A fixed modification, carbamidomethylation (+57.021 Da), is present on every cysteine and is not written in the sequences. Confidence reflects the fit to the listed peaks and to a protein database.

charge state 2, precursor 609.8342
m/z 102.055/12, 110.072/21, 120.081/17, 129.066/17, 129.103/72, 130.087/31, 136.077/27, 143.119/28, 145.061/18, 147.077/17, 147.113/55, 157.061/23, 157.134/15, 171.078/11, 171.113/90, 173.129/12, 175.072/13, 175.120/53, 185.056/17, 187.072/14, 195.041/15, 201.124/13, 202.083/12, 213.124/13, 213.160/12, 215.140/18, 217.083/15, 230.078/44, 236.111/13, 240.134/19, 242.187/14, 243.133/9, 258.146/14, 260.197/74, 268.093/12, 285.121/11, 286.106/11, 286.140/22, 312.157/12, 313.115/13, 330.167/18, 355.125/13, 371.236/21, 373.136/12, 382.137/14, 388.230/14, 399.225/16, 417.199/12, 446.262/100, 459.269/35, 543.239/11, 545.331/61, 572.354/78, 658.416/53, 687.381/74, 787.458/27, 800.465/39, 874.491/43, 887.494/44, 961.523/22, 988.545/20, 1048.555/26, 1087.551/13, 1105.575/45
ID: LGSSSELVGEIK (prob. 99%)
Formula: C52H91N13O20
Share of listed intensity explained: 58%
Cleavages seen: 10 of 11
Protein's organism: Neurospora crassa
Measured neutral mass: 1217.654 Da
Residues the ladder does not order: G9-E10
Assignments:
446.26 y(4)
171.11 b(2)
260.20 y(2)
129.10 y(1)-H2O
545.33 y(5)
147.11 y(1)
658.42 y(6)
1105.58 y(11)
874.49 y(8)
130.09 y(1)-NH3
143.12 a(2)
787.46 y(7)
1048.56 y(10)
157.06 internal SS-H2O
286.14 internal VGE
961.52 y(9)
240.13 b(3)-H2O
215.14 internal EL-CO
330.17 internal SEL
145.06 internal GS
147.08 internal SS-CO
399.23 internal ELVG
217.08 internal SE
242.19 y(2)-H2O
258.15 b(3)
187.07 internal GE
175.07 internal SS
213.16 internal LV
312.16 internal SEL-H2O
102.06 immonium E
417.20 internal SSEL
543.24 b(6)-H2O
243.13 internal EL

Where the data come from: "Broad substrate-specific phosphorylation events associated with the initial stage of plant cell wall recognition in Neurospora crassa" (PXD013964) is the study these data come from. The sample was taken from Neurospora crassa. Mycelia lysed, reduced, alkylated, trypsin digested, C18 desalted; 200 µg peptides enriched for phosphopeptides by Fe3+-NTA IMAC; label-free LC-MS/MS on Q Exactive (HF) for global and phospho-proteome. Sample conditions: strain: FGSC 2489; genotype: wild type; medium: Vogel's salts, pre-grown on 2% sucrose; treatment: D-xylose; dose: 2 mM; time: 2 minute. The proteins had been digested by trypsin.